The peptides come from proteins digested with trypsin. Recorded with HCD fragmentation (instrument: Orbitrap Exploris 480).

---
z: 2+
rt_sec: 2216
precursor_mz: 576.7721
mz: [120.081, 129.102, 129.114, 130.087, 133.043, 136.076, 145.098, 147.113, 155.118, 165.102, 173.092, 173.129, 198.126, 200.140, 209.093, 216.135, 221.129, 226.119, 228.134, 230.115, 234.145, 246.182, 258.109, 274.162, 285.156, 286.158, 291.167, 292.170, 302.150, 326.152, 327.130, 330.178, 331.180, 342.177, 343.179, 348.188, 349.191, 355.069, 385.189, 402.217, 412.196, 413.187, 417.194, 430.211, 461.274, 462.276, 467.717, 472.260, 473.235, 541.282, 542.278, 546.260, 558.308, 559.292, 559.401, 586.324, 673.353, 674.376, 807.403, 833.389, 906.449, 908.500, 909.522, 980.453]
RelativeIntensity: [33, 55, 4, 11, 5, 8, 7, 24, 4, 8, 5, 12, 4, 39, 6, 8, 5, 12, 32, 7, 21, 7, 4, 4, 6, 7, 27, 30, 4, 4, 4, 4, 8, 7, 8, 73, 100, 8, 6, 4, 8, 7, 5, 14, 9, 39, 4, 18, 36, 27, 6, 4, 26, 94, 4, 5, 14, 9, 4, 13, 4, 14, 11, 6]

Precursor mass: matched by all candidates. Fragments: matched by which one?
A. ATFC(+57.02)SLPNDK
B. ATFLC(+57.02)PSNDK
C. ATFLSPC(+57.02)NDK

Answer: A
A count of matched b and y ions gives 8 for A, 5 for B and 5 for C.

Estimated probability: 0.99
Fragment matches: 120.08 -> imm. F, 129.10 -> y1-H2O, 130.09 -> y1-NH3, 133.04 -> imm. C(cam), 145.10 -> a2, 147.11 -> y1, 173.09 -> b2, 292.17 -> a3, 302.15 -> b3-H2O, 417.19 -> y7^2, 473.24 -> y4, 586.32 -> y5, 673.35 -> y6, 833.39 -> y7, 980.45 -> y8